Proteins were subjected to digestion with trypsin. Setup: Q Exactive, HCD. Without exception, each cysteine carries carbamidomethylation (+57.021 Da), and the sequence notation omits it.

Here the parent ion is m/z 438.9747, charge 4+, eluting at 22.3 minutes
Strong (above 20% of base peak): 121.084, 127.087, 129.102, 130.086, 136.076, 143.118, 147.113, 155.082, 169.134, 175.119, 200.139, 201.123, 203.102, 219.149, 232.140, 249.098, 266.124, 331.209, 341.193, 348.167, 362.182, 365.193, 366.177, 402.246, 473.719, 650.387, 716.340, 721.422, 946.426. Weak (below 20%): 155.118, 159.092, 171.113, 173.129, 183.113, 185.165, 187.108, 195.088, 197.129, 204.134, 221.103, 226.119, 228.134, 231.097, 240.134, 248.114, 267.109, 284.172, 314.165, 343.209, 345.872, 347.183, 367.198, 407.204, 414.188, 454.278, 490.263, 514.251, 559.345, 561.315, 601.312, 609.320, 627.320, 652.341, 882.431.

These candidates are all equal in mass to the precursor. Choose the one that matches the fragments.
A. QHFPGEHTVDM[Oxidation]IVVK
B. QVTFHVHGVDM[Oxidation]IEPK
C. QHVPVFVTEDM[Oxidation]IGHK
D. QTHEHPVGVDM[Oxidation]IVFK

Option C, QHVPVFVTEDM[Oxidation]IGHK.

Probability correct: 99%
Matched peaks: y1-H2O (129.102), y1-NH3 (130.086), y1 (147.113), b2-H2O (248.114), b2-NH3 (249.098), b2 (266.124), y2 (284.172), y3 (341.193), b3-H2O (347.183), b3-NH3 (348.167), b3 (365.193), y7-H2O++ (414.188), y4 (454.278), y8++ (473.719), y9-H2O++ (514.251), b5 (561.315), y5 (601.312), y6-CH4SO (652.341), y6 (716.340), y8-CH4SO (882.431), y8 (946.426)